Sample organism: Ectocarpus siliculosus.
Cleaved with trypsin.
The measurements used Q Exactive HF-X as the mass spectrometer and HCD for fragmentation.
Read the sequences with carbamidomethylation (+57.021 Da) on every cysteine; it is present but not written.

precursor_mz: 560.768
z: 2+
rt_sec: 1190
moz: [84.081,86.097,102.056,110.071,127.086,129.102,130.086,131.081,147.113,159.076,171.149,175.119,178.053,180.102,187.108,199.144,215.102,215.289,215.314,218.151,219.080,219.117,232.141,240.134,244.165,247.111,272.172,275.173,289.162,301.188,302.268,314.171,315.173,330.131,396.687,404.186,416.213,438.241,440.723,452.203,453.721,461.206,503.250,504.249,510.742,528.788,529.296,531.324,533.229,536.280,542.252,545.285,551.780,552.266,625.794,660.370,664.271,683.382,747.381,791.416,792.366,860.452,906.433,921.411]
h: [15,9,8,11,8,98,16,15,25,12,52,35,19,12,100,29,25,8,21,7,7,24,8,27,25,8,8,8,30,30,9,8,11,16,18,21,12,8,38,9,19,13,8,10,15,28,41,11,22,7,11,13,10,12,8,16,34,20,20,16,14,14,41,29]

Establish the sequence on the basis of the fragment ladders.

The precursor at m/z 560.768, charge 2+, has a neutral mass of 1119.521 Da.

y ladder (C-terminus first), start = water + proton (19.018):
y1 147.113: +128.095 = K
y2 218.151: +71.038 = A
y3 275.173: +57.022 = G
y5 531.324: +256.151 = a gap (could be K + Q, in either order)
y6 660.370: +129.046 = E
y7 791.416: +131.046 = M
y8 906.433: +115.017 = D
MH+ minus the last y ion: 214.10 = a gap (could be D + V, in either order)

With a proton (1.007) as the starting point, the b ladder from the N-terminus reads:
b2 215.102: +214.095 = a gap (could be D + V, in either order)
b3 330.131: +115.029 = D

That gives {214.095}DME{256.151}GAK; these steps do not settle the rest.

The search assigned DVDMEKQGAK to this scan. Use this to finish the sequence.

DV weighs 214.095, for the gap of 214.095.
KQ weighs 256.154, for the gap of 256.151.
Total: 1119.523 Da calculated, 1119.521 Da from the precursor.

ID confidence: 99%
Matched peaks: 84.081 [imm. K-NH3]; 102.056 [imm. E]; 129.102 [y1-H2O]; 130.086 [y1-NH3]; 147.113 [y1]; 187.108 [a2]; 215.102 [b2]; 218.151 [y2]; 275.173 [y3]; 330.131 [b3]; 452.203 [b8(2+)]; 453.721 [y8(2+)]; 503.250 [y9(2+)]; 531.324 [y5]; 552.266 [p-NH3(2+)]; 660.370 [y6]; 791.416 [y7]; 906.433 [y8]